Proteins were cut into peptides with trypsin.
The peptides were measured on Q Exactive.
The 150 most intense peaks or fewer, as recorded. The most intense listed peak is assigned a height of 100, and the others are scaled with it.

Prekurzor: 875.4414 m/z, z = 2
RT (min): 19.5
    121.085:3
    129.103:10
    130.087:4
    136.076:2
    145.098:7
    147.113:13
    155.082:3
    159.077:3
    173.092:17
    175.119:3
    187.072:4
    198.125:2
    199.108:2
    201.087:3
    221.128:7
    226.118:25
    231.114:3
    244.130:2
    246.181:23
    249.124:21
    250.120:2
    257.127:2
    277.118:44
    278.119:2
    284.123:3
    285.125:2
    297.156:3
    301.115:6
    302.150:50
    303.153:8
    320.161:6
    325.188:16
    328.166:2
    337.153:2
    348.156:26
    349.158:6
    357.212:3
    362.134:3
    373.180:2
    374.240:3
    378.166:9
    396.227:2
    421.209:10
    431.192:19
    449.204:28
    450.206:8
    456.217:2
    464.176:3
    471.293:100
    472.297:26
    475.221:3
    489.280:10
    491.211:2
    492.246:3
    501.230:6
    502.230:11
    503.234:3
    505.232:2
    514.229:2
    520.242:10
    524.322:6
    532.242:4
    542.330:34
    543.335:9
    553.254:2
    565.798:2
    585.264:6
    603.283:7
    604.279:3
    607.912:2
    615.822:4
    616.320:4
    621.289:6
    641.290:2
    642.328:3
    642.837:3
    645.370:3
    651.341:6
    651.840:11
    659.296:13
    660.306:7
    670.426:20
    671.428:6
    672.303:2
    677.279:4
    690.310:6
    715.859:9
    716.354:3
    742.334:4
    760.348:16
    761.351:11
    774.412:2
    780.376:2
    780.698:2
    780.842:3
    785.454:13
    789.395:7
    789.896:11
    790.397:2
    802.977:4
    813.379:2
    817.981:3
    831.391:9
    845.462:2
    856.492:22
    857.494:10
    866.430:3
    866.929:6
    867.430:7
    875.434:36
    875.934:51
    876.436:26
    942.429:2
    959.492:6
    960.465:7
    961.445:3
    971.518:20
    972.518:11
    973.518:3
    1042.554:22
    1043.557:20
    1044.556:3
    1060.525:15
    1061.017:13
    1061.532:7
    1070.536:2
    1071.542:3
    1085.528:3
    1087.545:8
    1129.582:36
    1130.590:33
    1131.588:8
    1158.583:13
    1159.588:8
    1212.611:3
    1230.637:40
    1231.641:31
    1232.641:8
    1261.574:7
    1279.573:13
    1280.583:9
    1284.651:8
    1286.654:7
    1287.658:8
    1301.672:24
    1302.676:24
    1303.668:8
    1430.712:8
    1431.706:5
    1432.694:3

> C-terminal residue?
K, lysine.

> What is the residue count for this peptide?
17 amino acid residues.

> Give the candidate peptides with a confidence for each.
1. ATFEATSADADKAPQVK, probability 90%

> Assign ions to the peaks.
147.113 (y1); 246.181 (y2); 374.240 (y3); 471.293 (y4); 542.330 (y5); 670.426 (y6); 785.454 (y7); 856.492 (y8); 971.518 (y9); 1042.554 (y10); 1129.582 (y11); 1230.637 (y12); 615.822 (y12++); 1301.672 (y13); 651.341 (y13++); 1430.712 (y14); 715.859 (y14++); 789.395 (y15++); 173.092 (b2); 320.161 (b3); 449.204 (b4); 520.242 (b5); 621.289 (b6); 1279.573 (b13); 129.103 (y1-H2O); 130.087 (y1-NH3); 357.212 (y3-NH3); 1284.651 (y13-NH3); 642.328 (y13-H2O++); 155.082 (b2-H2O); 302.150 (b3-H2O); 431.192 (b4-H2O); 502.230 (b5-H2O); 603.283 (b6-H2O); 690.310 (b7-H2O); 1261.574 (b13-H2O); 145.098 (a2); 421.209 (a4); 492.246 (a5); 866.430 (p-H2O++); 866.929 (p-NH3++); 875.434 (p++); 159.077 (SA internal); 198.125 (PQ-CO internal); 201.087 (EA internal); 221.128 (TF-CO internal); 226.118 (PQ internal); 231.114 (TF-H2O internal); 244.130 (DK internal); 249.124 (TF internal); 277.118 (FE internal); 297.156 (APQ internal); 325.188 (PQV internal); 348.156 (FEA internal); 378.166 (TFE internal); 396.227 (APQV internal); 278.119 (FE internal M+1); 303.153 (b3-H2O M+1); 349.158 (FEA internal M+1); 450.206 (b4 M+1); 472.297 (y4 M+1); 503.234 (b5-H2O M+1); 543.335 (y5 M+1); 616.320 (y12++ M+1); 671.428 (y6 M+1); 716.354 (y14++ M+1); 789.896 (y15++ M+1); 790.397 (y15++ M+2); 857.494 (y8 M+1); 867.430 (p-NH3++ M+1); 875.934 (p++ M+1); 876.436 (p++ M+2); 972.518 (y9 M+1); 973.518 (y9 M+2); 1043.557 (y10 M+1); 1044.556 (y10 M+2); 1130.590 (y11 M+1); 1131.588 (y11 M+2); 1231.641 (y12 M+1); 1232.641 (y12 M+2); 1280.583 (b13 M+1); 1302.676 (y13 M+1); 1303.668 (y13 M+2); 1431.706 (y14 M+1)
Another precursor seems to contribute: DANYQAQNAEGVTVNR, 2+, precursor 875.41. Ions: 175.119 (y1); 187.072 (b2); 301.115 (b3); 464.176 (b4); 489.280 (y4); 645.370 (y6); 774.412 (y7); 959.492 (y9); 1087.545 (y10); 1158.583 (y11); 1286.654 (y12)